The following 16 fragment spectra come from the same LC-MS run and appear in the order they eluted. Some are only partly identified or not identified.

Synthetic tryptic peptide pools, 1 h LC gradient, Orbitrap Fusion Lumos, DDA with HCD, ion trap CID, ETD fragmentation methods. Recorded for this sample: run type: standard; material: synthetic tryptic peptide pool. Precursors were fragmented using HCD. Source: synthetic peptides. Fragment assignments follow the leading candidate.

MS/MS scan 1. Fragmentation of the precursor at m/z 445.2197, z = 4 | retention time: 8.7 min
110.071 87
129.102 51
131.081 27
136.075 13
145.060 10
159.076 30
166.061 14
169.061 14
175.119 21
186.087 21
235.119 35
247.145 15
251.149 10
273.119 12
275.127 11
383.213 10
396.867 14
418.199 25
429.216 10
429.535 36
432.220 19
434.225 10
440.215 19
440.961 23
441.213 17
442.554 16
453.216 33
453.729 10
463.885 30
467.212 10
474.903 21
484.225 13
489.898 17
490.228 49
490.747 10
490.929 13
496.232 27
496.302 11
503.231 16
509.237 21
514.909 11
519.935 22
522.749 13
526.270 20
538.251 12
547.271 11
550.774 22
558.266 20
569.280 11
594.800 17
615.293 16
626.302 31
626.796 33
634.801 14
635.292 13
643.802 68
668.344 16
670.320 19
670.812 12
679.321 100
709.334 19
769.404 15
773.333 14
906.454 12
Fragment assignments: y1 +R 175.119, y3 +QE 432.220, y4 +H 569.280, y5 +G 626.302, y6 +M(+15.99) 773.333, y9^2 +SAI 522.749, y10^2 +A 558.266, y11^2 +H 626.796, y11^3 418.199, y12^3 +H 463.885, y13^3 +P 496.232, b4 526.270, y6-CH4SO 709.334, y9-CH4SO^2 490.747, y11-CH4SO^2 594.800, precursor-CH4SO^4 429.216, precursor-NH3^4 440.961, immonium H 110.071, immonium Y 136.075, precursor-NH3^4+i 441.213
Candidate: KYPHHASAIM(+15.99)GHQER - high
Mods: oxidation on M10; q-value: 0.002; Peptide ends: one end was not made by the enzyme; Order taken from the database: K1-Y2, S7-I9, Q13-E14

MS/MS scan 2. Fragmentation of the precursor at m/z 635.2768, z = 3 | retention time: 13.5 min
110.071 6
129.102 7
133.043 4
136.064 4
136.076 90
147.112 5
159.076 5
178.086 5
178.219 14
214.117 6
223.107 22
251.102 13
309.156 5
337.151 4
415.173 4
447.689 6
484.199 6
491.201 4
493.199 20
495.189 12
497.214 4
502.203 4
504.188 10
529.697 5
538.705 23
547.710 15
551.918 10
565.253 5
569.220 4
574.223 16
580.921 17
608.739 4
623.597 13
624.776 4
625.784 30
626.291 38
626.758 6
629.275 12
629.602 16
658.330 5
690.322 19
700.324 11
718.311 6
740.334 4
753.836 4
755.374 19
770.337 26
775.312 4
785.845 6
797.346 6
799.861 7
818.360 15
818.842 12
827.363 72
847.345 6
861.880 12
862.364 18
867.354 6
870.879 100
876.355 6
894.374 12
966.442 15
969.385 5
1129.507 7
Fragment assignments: y6 700.324, y8 +HE 966.442, y9 +Y 1129.507, y9^2 565.253, y11^2 +LH 690.322, y12^2 +C(+57.02) 770.337, y13^2 +N 827.363, y14^2 +S 870.879, y14^3 580.921, b2 +YS 251.102, b6 775.312, b12^2 799.861, y10-H2O^2 624.776, y13-H2O^2 818.360, y13-NH3^2 818.842, y14-H2O^2 861.880, y14-NH3^2 862.364, a2 223.107, a3 337.151, precursor-H2O^3 629.275, precursor-NH3^3 629.602, internal TG 159.076, immonium H 110.071, immonium C(cam) 133.043, immonium Y 136.076
Candidate: YSNC(+57.02)LHYHERTHTGE - high
Mods: carbamidomethylation on C4; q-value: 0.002; Peptide ends: one end was not made by the enzyme; Order taken from the database: L5-H6, H8-E9, R10-H12, T13-E15

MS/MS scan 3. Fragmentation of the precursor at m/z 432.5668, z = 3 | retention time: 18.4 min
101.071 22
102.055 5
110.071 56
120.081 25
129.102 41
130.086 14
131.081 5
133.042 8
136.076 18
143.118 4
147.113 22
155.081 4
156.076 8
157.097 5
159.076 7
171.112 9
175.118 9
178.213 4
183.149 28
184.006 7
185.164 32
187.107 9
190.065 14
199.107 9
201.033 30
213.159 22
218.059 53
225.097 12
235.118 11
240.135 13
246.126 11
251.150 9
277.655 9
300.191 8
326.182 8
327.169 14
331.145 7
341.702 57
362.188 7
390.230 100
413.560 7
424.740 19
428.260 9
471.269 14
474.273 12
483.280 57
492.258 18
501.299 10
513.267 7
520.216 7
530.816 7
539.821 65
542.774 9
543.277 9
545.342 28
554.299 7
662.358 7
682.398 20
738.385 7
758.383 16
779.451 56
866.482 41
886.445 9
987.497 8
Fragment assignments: y1 +K 147.113, y4 +IRE 545.342, y5 +H 682.398, y5^2 341.702, y6 +P 779.451, y6^2 390.230, y7 +S 866.482, y8^2 +V 483.280, y9^2 +L 539.821, y10^3 +C(+57.02) 413.560, b2 +GC(+57.02) 218.059, b3 +L 331.145, y1-H2O 129.102, y1-NH3 130.086, y7-H2O^2 424.740, y8-H2O^2 474.273, y9-H2O^2 530.816, a2 190.065, internal LV-CO 185.164, internal VS 187.107, internal LV 213.159, internal PH 235.118, internal HI 251.150, internal LVS 300.191, immonium E 102.055, immonium H 110.071, immonium C(cam) 133.042
Candidate: GC(+57.02)LVSPHIREK - high
Mods: carbamidomethylation on C2; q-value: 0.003; Peptide ends: one end was not made by the enzyme; Order taken from the database: I8-E10

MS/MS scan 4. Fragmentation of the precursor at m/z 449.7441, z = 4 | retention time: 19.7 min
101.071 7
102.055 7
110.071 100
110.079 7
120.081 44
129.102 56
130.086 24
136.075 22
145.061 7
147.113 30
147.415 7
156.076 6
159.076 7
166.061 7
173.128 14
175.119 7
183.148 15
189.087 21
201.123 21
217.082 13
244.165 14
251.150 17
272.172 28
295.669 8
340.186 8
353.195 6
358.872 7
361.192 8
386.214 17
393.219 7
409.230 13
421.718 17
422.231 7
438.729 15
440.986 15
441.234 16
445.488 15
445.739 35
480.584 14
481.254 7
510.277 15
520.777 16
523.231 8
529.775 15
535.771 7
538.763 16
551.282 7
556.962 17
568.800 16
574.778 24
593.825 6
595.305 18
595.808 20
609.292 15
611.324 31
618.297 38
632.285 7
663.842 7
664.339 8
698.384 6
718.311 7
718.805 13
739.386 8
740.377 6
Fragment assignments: y1 +R 175.119, y2 +P 272.172, y3 +H 409.230, y4 +T 510.277, y5 +T 611.324, y6 +Q 739.386, y7^2 +H 438.729, y9^2 +AE 538.763, y10^2 +L 595.305, y11^2 +H 663.842, y12^3 +L 480.584, b9^3 353.195, y6-H2O^2 361.192, b3-NH3 340.186, b5-NH3^2 295.669, b9-NH3^2 520.777, precursor-NH3^4 445.488, immonium Q 101.071, immonium E 102.055, immonium H 110.071, y10^2+i 595.808, y11^2+i 664.339
Candidate: KDILHLAEHQTTHPR - high
Mods: none; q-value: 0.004; Peptide ends: one end was not made by the enzyme; Order taken from the database: K1-I3, A7-E8

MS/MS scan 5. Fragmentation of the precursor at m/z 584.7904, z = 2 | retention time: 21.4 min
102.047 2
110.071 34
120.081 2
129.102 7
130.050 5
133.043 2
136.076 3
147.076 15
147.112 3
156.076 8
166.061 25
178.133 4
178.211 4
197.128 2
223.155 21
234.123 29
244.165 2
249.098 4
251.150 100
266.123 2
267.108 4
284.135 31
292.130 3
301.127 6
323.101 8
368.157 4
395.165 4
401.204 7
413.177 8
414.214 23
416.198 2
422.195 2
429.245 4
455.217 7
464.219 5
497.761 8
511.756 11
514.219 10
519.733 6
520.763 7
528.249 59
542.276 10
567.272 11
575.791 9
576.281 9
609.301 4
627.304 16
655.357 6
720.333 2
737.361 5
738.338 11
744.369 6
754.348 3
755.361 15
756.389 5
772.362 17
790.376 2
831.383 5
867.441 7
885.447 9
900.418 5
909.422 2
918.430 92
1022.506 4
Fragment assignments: y1 +Q 147.076, y2 +H 284.135, y3 +E 413.177, y4 +T 514.219, y5 +L 627.304, y6 +Q 755.361, y7 +Y 918.430, y8^2 +H 528.249, b2 +LH 251.150, b3 +Y 414.214, b4 +Q 542.276, b5 +L 655.357, b7 +TE 885.447, b8 +H 1022.506, b8^2 511.756, y1-NH3 130.050, y2-H2O 266.123, y2-NH3 267.108, y3-H2O 395.165, y5-H2O 609.301, y6-H2O 737.361, y6-NH3 738.338, y7-H2O 900.418, y8-NH3^2 519.733, b7-H2O 867.441, a2 223.155, precursor-H2O^2 575.791, precursor-NH3^2 576.281, internal YQ 292.130, internal HY 301.127, internal TEH 368.157, immonium H 110.071, immonium Y 136.076
Candidate: LHYQLTEHQ - high
Mods: none; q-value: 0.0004; Peptide ends: one end was not made by the enzyme; Order taken from the database: none

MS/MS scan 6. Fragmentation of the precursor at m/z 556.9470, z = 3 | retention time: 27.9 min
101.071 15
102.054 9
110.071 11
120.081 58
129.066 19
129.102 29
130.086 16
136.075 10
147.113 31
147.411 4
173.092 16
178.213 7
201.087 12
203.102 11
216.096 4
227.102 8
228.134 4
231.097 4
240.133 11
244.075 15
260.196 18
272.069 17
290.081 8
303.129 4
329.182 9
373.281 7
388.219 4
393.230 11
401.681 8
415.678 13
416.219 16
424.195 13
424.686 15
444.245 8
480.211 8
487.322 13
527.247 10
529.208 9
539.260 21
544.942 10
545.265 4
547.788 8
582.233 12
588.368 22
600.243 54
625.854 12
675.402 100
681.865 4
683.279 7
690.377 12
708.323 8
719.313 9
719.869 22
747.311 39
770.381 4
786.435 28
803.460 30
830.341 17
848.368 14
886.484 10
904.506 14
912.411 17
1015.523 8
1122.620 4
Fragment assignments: y1 +K 147.113, y2 +I 260.196, y3 +L 373.281, y4 +N 487.322, y5 +T 588.368, y6 +S 675.402, y7 +Q 803.460, y8 +T 904.506, y10 +AF 1122.620, y11^2 +K 625.854, y12^2 +E 690.377, b2 +EC(+57.02) 290.081, y1-H2O 129.102, y1-NH3 130.086, y7-NH3 786.435, y7-H2O^2 393.230, y8-NH3^2 444.245, y12-NH3^2 681.865, b2-H2O 272.069, b4-H2O 529.208, b5-H2O 600.243, b6-H2O 747.311, b7-H2O 848.368, b7-H2O^2 424.686, a1 102.054, internal QS 216.096, internal NL 228.134, internal STN 303.129, internal EKA 329.182, internal STNL 416.219, immonium Q 101.071, immonium F 120.081
Candidate: EC(+57.02)EKAFTQSTNLIK - high
Mods: carbamidomethylation on C2; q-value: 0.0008; Peptide ends: one end was not made by the enzyme; Order taken from the database: E1-C2, A5-F6

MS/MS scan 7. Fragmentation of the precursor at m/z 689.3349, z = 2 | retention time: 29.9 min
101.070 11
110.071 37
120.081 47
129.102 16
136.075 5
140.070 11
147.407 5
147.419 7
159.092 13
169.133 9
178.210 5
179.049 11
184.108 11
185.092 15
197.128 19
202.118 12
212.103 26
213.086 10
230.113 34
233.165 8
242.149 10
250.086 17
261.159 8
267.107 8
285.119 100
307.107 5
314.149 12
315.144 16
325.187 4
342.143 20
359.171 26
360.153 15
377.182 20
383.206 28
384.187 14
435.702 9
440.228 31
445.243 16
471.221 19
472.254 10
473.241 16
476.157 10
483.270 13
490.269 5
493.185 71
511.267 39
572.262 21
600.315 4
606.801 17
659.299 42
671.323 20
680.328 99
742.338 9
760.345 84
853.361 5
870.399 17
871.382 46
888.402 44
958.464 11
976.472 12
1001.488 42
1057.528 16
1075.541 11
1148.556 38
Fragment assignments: y2 +HE 285.119, y3 +V 384.187, y4 +S 471.221, y5 +T 572.262, y6 +S 659.299, y7 +T 760.345, y8 +Q 888.402, y9 +L 1001.488, y10 +F 1148.556, b2 +QT 230.113, b3 +F 377.182, b4 +L 490.269, y2-H2O 267.107, y7-H2O 742.338, y8-H2O 870.399, y8-NH3 871.382, y8-H2O^2 435.702, b2-H2O 212.103, b2-NH3 213.086, b3-H2O 359.171, b3-NH3 360.153, b4-H2O 472.254, b4-NH3 473.241, b5-H2O 600.315, b9-H2O 976.472, b10-H2O 1075.541, b11-H2O^2 606.801, a1 101.070, a2 202.118, precursor-H2O^2 680.328, internal FL-CO 233.165, internal LQ 242.149, internal FL 261.159, immonium H 110.071, immonium F 120.081
Candidate: QTFLQTSTSVHE - high
Mods: none; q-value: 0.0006; Peptide ends: one end was not made by the enzyme; Order taken from the database: Q1-T2, H11-E12

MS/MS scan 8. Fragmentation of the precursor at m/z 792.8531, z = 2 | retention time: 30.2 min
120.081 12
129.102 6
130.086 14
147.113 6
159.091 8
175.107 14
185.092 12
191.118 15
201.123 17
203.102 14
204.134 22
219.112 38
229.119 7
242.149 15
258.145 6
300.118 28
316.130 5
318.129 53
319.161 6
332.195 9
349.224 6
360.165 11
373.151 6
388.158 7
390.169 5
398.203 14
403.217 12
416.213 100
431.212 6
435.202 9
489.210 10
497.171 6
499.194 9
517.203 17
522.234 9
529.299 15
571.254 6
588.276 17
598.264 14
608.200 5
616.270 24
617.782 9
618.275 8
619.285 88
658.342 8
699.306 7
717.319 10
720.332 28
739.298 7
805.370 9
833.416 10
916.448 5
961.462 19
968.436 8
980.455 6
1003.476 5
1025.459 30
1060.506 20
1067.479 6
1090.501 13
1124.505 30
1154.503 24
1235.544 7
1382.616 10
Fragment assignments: y1 +K 147.113, y2 +G 204.134, y3 +D 319.161, y4 +P 416.213, y5 +L 529.299, y6 +E 658.342, y7 +M(+15.99) 805.370, y8 +Y 968.436, y9 +G 1025.459, y10 +E 1154.503, y12 +DI 1382.616, b2 +TT 203.102, b3 +D 318.129, b4 +I 431.212, y1-H2O 129.102, y1-NH3 130.086, y4-H2O 398.203, y9-CH4SO 961.462, y10-CH4SO 1090.501, b2-H2O 185.092, b3-H2O 300.118, a2 175.107, a4 403.217, internal DI-CO 201.123, internal DI 229.119, internal M(+15.99)EL 390.169, internal EGYM(+15.99) 497.171
Candidate: TTDIEGYM(+15.99)ELPDGK - fairly high
Mods: oxidation on M8; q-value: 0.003; Peptide ends: one end was not made by the enzyme; Order taken from the database: none

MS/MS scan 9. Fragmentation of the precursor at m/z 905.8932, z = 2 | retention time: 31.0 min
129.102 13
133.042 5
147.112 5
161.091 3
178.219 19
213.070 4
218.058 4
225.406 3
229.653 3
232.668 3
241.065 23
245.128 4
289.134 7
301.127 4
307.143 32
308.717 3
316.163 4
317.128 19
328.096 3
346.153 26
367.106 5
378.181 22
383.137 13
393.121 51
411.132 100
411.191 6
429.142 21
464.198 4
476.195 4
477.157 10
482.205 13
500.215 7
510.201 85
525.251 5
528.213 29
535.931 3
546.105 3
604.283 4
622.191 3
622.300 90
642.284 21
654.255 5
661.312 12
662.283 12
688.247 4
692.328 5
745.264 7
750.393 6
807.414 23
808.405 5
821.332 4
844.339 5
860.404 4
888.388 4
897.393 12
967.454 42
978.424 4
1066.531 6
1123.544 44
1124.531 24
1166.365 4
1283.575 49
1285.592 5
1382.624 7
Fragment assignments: y1 +K 147.112, y2 +C(+57.02) 307.143, y3 +A 378.181, y4 +F 525.251, y5 +P 622.300, y6 +K 750.393, y7 +G 807.414, y8 +C(+57.02) 967.454, y9 +V 1066.531, y10 +G 1123.544, y11 +C(+57.02) 1283.575, y11^2 642.284, y12 +V 1382.624, b2 +C(+39.99)P 241.065, b3 +S 328.096, b4 +T 429.142, b5 +V 528.213, b6 +C(+57.02) 688.247, b7 +G 745.264, b8 +V 844.339, y1-H2O 129.102, y2-H2O 289.134, b4-H2O 411.132, b5-H2O 510.201, a2 213.070, a5 500.215, precursor-NH3^2 897.393, internal C(+57.02)G 218.058, internal PF 245.128, internal PFA 316.163, internal VC(+57.02)G 317.128, internal C(+57.02)GK 346.153, internal PFAC(+57.02) 476.195, internal C(+57.02)GVC(+57.02) 477.157, immonium C(cam) 133.042, y7+i 808.405, y10+i 1124.531
Candidate: C(+39.99)PSTVC(+57.02)GVC(+57.02)GKPFAC(+57.02)K - medium

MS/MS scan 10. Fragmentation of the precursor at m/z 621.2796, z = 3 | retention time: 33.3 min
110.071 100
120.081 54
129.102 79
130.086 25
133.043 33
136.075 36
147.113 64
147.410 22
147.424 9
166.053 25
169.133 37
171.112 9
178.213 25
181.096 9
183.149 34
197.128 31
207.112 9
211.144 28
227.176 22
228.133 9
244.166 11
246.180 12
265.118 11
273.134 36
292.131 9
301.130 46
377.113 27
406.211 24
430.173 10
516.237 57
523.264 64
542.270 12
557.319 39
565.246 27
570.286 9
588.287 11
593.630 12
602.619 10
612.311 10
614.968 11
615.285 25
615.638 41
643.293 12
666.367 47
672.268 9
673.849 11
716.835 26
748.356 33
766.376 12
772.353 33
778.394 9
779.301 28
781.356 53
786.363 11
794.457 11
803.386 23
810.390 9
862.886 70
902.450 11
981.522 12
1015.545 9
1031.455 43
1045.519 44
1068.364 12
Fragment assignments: y1 +K 147.113, y2 +V 246.180, y3 +C(+57.02) 406.211, y5 +FL 666.367, y6 +K 794.457, y8^2 +C(+57.02)E 542.270, y10^2 +SD 643.293, y11^2 +F 716.835, y12^2 +E 781.356, y13^2 +Y 862.886, b2 +HY 301.130, b3 +E 430.173, b6 +FSD 779.301, b8 +C(+57.02)E 1068.364, b10^2 +KF 672.268, y1-H2O 129.102, y1-NH3 130.086, y12-H2O^2 772.353, a2 273.134, precursor-H2O^3 615.285, internal C(+57.02)EKF 565.246, immonium H 110.071, immonium F 120.081, immonium C(cam) 133.043, immonium Y 136.075
Candidate: HYEFSDC(+57.02)EKFLC(+57.02)VK - high
Mods: carbamidomethylation on C7 and carbamidomethylation on C12; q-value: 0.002; Peptide ends: one end was not made by the enzyme; Order taken from the database: S5-D6, C7-E8

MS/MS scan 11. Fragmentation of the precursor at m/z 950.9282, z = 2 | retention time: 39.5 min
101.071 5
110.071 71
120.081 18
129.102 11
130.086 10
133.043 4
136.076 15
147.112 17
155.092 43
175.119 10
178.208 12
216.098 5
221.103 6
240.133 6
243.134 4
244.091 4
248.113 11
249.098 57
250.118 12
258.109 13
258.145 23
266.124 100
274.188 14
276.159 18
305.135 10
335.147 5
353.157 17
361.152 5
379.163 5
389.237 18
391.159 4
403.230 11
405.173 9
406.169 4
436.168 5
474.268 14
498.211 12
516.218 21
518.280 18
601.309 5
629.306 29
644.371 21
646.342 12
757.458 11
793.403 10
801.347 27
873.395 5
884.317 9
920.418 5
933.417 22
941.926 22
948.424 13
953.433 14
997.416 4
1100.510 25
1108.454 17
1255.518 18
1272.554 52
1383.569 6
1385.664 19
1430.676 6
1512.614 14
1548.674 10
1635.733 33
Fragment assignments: y1 +K 147.112, y2 +E 276.159, y3 +I 389.237, y4 +E 518.280, y5 +Q 646.342, y6 +F 793.403, y7 +C(+57.02) 953.433, y8 +F 1100.510, y10 +GD 1272.554, y11 +I 1385.664, b2 +QS 216.098, b3 +Y 379.163, b4 +H 516.218, b5 +I 629.306, b7 +GD 801.347, b8 +F 948.424, b9 +C(+57.02) 1108.454, b10 +F 1255.518, b11 +Q 1383.569, b12 +E 1512.614, y1-H2O 129.102, y1-NH3 130.086, y2-H2O 258.145, b3-H2O 361.152, b4-H2O 498.211, a1 101.071, a5 601.309, a8 920.418, precursor-H2O^2 941.926, internal EI 243.134, internal QE 258.109, internal FQE 405.173, internal C(+57.02)FQ 436.168, immonium H 110.071, immonium F 120.081, immonium C(cam) 133.043, immonium Y 136.076, internal FQE+i 406.169
Candidate: QSYHIGDFC(+57.02)FQEIEK - high
Mods: carbamidomethylation on C9; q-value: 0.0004; Peptide ends: one end was not made by the enzyme; Order taken from the database: Q1-S2, G6-D7

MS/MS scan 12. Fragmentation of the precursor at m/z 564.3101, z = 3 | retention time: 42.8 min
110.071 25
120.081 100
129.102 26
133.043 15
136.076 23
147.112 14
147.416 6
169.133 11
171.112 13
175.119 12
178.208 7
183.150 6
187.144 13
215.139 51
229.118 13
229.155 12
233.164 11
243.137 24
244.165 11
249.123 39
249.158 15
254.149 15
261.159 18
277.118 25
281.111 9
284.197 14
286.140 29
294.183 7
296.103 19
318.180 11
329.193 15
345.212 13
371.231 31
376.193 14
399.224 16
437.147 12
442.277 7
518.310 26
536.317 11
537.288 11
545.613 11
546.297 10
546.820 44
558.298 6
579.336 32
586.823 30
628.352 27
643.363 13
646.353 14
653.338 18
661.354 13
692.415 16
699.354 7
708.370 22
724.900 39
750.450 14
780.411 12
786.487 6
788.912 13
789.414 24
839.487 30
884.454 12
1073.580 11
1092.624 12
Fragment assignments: y1 +R 175.119, y4 +FLT 536.317, y6 +TL 750.450, y9 +ADH 1073.580, y9^2 537.288, y10^2 +V 586.823, y11^2 +I 643.363, y12^2 +Y 724.900, b2 +EL 243.137, b12^2 708.370, y4-H2O 518.310, a2 215.139, precursor-H2O^3 558.298, internal IVA 284.197, internal VAD 286.140, internal IVAD 399.224, immonium H 110.071, immonium F 120.081, immonium Y 136.076
Candidate: ELYIVADHTLFLTR - high
Mods: none; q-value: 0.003; Peptide ends: one end was not made by the enzyme; Order taken from the database: E1-L2, A6-H8, T9-L10, F11-L12

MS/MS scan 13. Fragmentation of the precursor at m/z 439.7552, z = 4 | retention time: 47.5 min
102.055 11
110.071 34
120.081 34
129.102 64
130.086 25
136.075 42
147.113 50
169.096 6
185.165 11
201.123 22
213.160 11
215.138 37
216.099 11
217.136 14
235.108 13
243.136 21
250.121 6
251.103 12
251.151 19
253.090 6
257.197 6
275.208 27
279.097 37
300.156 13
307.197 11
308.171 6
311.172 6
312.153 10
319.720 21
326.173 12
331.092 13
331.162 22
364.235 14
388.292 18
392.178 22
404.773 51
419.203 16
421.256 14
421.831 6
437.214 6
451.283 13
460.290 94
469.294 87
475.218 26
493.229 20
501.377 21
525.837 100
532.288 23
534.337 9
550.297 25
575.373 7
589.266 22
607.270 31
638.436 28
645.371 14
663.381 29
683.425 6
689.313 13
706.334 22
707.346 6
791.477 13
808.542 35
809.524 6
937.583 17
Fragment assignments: y1 +K 147.113, y2 +K 275.208, y3 +I 388.292, y4 +L 501.377, y5 +H 638.436, y5^2 319.720, y7 +GI 808.542, y7^2 404.773, y8 +E 937.583, y8^2 469.294, y9^2 +L 525.837, y10^2 +V 575.373, b2 +YD 279.097, b3 +I 392.178, b4 +T 493.229, b5 +N 607.270, b6 +V 706.334, y1-H2O 129.102, y1-NH3 130.086, y2-H2O 257.197, y8-H2O^2 460.290, b4-H2O 475.218, b5-H2O 589.266, b6-NH3 689.313, a2 251.103, internal VL-CO 185.165, internal VL 213.160, internal IT 215.138, internal TN 216.099, internal LE 243.136, internal IH 251.151, internal LEG 300.156, internal GIH 308.171, internal IHL 364.235, internal GIHL 421.256, internal EGIH 437.214, immonium E 102.055, immonium H 110.071, immonium Y 136.075, b6+i 707.346
Candidate: YDITNVLEGIHLIKK - high
Mods: none; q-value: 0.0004; Peptide ends: one end was not made by the enzyme; Order taken from the database: Y1-D2, G9-I10

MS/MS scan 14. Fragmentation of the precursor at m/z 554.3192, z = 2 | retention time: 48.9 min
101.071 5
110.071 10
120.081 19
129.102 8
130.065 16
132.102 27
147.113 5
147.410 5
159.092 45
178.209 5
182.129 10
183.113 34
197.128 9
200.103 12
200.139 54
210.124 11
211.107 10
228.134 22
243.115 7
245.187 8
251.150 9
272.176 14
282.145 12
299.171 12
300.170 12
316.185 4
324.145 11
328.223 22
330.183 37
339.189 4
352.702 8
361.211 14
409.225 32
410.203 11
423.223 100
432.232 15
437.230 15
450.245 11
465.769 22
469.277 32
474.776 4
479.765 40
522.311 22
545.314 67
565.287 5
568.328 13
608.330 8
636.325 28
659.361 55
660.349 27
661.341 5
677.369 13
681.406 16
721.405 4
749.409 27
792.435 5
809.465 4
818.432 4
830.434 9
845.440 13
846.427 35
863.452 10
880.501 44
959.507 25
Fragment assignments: y1 +L 132.102, y2 +I 245.187, y4 +HW 568.328, y5 +L 681.406, y6 +Q 809.465, y7 +A 880.501, b2 +QV 228.134, b3 +A 299.171, b6 +QLH 677.369, b6^2 339.189, b7 +W 863.452, b7^2 432.232, y6-NH3 792.435, b2-H2O 210.124, b2-NH3 211.107, b3-NH3 282.145, b4-NH3 410.203, b6-H2O 659.361, b6-NH3 660.349, b6-H2O^2 330.183, b7-H2O 845.440, b7-NH3 846.427, b7-H2O^2 423.223, b8-NH3 959.507, b8-H2O^2 479.765, a1 101.071, a2 200.139, precursor-H2O^2 545.314, internal AQ 200.103, internal LH 251.150, internal WI-CO 272.176, internal WI 300.170, internal HW 324.145, internal LHW 437.230, internal AQLH 450.245, internal QLHW 565.287, immonium H 110.071, immonium W 159.092, b6-NH3+i 661.341
Candidate: QVAQLHWIL - high
Mods: none; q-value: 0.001; Peptide ends: one end was not made by the enzyme; Order taken from the database: Q1-V2

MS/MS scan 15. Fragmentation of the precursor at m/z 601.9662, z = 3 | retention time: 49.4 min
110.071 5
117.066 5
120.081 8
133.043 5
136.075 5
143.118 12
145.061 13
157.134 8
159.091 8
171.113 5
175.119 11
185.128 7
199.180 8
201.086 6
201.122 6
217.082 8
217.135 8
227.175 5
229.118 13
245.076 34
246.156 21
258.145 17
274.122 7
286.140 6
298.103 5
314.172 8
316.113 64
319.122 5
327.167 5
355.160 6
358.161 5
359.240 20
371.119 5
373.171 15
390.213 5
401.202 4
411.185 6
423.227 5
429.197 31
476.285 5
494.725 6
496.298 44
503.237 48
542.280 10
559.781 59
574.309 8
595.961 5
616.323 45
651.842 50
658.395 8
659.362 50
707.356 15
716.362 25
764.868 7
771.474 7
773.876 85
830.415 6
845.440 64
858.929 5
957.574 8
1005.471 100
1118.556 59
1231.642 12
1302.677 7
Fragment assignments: y1 +R 175.119, y2 +A 246.156, y3 +I 359.240, y4 +H 496.298, y5 +Y 659.362, y6 +W 845.440, y6^2 423.227, y7 +C(+57.02) 1005.471, y7^2 503.237, y8 +L 1118.556, y8^2 559.781, y9 +L 1231.642, y9^2 616.323, y10 +A 1302.677, y10^2 651.842, y11^2 +E 716.362, y12^2 +D 773.876, y13^2 +I 830.415, y14^2 +G 858.929, b2 +SG 145.061, b3 +I 258.145, b4 +D 373.171, y7-NH3^2 494.725, y11-H2O^2 707.356, y12-H2O^2 764.868, b4-H2O 355.160, a2 117.066, precursor-H2O^3 595.961, internal GI-CO 143.118, internal AL-CO 157.134, internal GI 171.113, internal AL 185.128, internal LL-CO 199.180, internal EA 201.086, internal ID-CO 201.122, internal DE-CO 217.082, internal LL 227.175, internal ID 229.118, internal DE 245.076, internal LC(+57.02) 274.122, internal GID 286.140, internal DEA-H2O 298.103, internal EAL 314.172, internal DEA 316.113, internal IDE 358.161, internal IDEA 429.197, immonium H 110.071, immonium C(cam) 133.043, immonium Y 136.075, immonium W 159.091
Candidate: SGIDEALLC(+57.02)WYHIAR - high
Mods: carbamidomethylation on C9; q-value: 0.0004; Peptide ends: one end was not made by the enzyme; Order taken from the database: none

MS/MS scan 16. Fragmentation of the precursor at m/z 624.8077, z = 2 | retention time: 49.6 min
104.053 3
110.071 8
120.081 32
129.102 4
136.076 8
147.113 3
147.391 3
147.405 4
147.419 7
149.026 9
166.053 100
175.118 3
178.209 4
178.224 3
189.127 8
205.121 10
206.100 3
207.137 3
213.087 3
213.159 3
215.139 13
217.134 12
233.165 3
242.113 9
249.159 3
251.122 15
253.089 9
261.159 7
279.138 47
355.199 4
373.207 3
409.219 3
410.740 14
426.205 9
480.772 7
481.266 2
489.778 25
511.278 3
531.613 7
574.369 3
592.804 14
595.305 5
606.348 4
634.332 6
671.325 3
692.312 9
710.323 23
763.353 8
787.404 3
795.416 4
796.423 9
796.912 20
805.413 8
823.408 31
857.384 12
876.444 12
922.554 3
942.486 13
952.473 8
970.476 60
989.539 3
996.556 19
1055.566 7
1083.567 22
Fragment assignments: y1 +M(+15.99) 166.053, y2 +L 279.138, y3 +F 426.205, b4 409.219, b6 +WD 710.323, b7 +I 823.408, b8 +F 970.476, b9 +L 1083.567, y2-CH4SO 215.139, b6-H2O 692.312, b8-H2O 952.473, a7 795.416, a8 942.486, a9 1055.566, precursor-CH4SO^2 592.804, internal IF-CO 233.165, internal IF 261.159, immonium M 104.053, immonium H 110.071, immonium F 120.081
Candidate: LGTHWDIFLM(+15.99) - high
Mods: oxidation on M10; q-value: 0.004; Peptide ends: one end was not made by the enzyme; Order taken from the database: L1-H4, W5-D6